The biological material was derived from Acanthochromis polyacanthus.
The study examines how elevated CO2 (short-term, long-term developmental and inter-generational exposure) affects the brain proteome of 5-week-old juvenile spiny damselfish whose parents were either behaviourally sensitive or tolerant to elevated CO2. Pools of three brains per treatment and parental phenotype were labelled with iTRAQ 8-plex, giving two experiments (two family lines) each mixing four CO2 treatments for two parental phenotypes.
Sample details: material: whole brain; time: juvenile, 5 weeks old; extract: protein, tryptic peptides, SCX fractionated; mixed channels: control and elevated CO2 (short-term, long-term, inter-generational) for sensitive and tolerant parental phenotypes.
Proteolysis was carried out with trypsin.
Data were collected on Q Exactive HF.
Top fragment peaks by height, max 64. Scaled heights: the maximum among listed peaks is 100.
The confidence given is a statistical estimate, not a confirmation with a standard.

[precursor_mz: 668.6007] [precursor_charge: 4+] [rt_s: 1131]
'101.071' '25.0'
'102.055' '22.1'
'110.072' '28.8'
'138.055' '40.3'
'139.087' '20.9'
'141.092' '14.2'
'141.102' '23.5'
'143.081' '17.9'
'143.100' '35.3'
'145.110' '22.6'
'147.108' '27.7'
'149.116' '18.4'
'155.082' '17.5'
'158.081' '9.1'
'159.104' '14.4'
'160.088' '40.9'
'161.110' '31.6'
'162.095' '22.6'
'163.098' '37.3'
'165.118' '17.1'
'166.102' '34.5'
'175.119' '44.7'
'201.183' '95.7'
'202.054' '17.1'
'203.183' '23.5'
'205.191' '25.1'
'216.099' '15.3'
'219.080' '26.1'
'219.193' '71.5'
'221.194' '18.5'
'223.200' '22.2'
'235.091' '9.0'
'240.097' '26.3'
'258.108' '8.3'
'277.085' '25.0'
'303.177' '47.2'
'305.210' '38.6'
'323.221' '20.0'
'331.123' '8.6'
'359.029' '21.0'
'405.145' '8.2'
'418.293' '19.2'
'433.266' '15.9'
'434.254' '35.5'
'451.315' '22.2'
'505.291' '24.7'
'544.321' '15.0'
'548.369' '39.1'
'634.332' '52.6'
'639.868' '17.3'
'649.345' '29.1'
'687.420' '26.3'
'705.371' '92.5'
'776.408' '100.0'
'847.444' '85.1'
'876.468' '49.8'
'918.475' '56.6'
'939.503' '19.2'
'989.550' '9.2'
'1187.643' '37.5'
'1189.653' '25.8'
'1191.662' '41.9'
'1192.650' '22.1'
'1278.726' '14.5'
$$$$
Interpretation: (itraq8)-EAEAAAAM(ox)EQASEGSLTRPK(itraq8)
Confidence in the match: very high
PTMs: an iTRAQ 8-plex tag on the N-terminus, oxidation on M8 and an iTRAQ 8-plex tag on K20
Calculated monoisotopic mass: 2670.3744 Da
Mass error: -0.3 ppm
Explained intensity: 33%
Bond coverage: 10 of 19
Taxon: Acanthochromis polyacanthus
Neutral mass: 2670.374 Da
Residues the ladder does not order: M8-A11, S12-R18
Assignments:
imm(Q): 101.071
imm(E): 102.055
cleaved tag: 305.210
M(ox)EQ internal: 405.145
b1: 434.254
y1: 451.315
b2: 505.291
y2: 548.369
b3: 634.332
y9^2: 639.868
b4: 705.371
b5: 776.408
b6: 847.444
b7: 918.475
y9: 1278.726